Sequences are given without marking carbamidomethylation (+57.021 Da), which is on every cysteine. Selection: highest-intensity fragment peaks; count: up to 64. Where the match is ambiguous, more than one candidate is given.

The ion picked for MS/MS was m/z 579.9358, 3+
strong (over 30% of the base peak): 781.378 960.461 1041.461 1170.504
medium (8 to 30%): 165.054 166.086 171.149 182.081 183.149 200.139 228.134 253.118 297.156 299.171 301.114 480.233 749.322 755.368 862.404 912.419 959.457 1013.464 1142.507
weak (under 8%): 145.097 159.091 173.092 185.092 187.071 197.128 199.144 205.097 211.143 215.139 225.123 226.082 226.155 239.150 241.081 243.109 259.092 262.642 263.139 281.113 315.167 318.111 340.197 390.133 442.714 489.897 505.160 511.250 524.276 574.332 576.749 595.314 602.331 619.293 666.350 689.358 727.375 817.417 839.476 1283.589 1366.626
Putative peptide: VRMHAADMEEITTAY (prob. 0.99)
Chemical formula: C73H116N20O25S2; Precursor error: -0.4 ppm; Protein's organism: Caenorhabditis elegans; Measured neutral mass: 1736.786 Da; Residues whose order the peaks leave open: V1-H4
Annotation: int. TA-CO 145.10 | int. TA 173.09 | y1 182.08 | int. AD 187.07 | int. IT-H2O 197.13 | int. IT 215.14 | b2-NH3 239.15 | int. EE-H2O 241.08 | y2 253.12 | int. EE 259.09 | b4²⁺ 262.64 | int. ADM 318.11 | int. MEE 390.13 | int. DMEE 505.16 | b4 524.28 | b10-H2O²⁺ 576.75 | b5 595.31 | b6 666.35 | b7 781.38 | b8 912.42 | a9 1013.46 | b9 1041.46 | a10 1142.51 | b10 1170.50 | b11 1283.59 | b12-H2O 1366.63

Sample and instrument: Taxon: Caenorhabditis elegans. Experimental condition: strain: syp-4::ha(ie29); gfp::cosa-1(meIs8); genotype: HA-tagged SYP-4, GFP-tagged COSA-1; material: meiotic nuclei from germline; time: young adult (48 hours after L1); medium: peptone-enriched nematode growth medium with E. coli OP50; treatment: bait: anti-HA antibody (SYP-4::HA); extract: anti-HA immunoprecipitation, in-gel digestion. Digestion was done with chymotrypsin.